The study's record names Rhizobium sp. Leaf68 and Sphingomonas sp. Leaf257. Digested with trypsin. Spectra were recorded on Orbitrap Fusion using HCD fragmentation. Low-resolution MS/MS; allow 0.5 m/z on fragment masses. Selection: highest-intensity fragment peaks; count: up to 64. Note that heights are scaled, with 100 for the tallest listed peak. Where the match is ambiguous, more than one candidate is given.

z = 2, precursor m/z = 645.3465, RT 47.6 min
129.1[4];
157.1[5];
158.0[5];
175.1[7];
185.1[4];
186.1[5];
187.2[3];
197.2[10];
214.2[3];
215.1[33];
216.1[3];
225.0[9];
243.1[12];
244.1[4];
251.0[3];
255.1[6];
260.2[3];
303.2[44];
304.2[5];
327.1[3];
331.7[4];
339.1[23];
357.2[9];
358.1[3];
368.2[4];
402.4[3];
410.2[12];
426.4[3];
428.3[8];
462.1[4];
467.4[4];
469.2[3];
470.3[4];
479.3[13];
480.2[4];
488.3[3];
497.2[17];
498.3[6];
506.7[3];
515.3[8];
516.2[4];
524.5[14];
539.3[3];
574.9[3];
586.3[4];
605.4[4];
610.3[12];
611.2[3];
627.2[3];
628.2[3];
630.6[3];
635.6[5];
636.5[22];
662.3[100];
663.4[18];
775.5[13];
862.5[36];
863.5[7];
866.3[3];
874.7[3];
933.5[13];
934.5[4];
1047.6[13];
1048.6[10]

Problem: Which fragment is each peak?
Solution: 175.1 is y1 +R; 303.2 is y2 +K; 662.3 is y5 +PFD; 331.7 is y5 2+; 775.5 is y6 +I; 862.5 is y7 +S; 933.5 is y8 +A; 467.4 is y8 2+; 1047.6 is y9 +N; 524.5 is y9 2+; 243.1 is b2 +EI; 357.2 is b3 +N; 428.3 is b4 +A; 157.1 is y1-H2O; 225.0 is b2-H2O; 339.1 is b3-H2O; 410.2 is b4-H2O; 497.2 is b5-H2O; 610.3 is b6-H2O; 215.1 is a2; 515.3 is b5 or y9-H2O 2+; 636.5 is prec-H2O 2+; 358.1 is b3 iso1; 663.4 is y5 iso1; 863.5 is y7 iso1; 934.5 is y8 iso1; 1048.6 is y9 iso1

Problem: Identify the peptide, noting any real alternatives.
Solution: EINASIPFDKR
Reliability: 99%
Also possible: none found

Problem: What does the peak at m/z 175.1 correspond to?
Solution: The annotation at m/z 175.1 is y1, which stands for the last residue (R), charge 1+.

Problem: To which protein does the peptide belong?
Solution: Argininosuccinate lyase (argH, A0ABU5LUU3, Sphingomonas sanguinis), residues 16 to 26 (other genes whose proteins hold it: 1).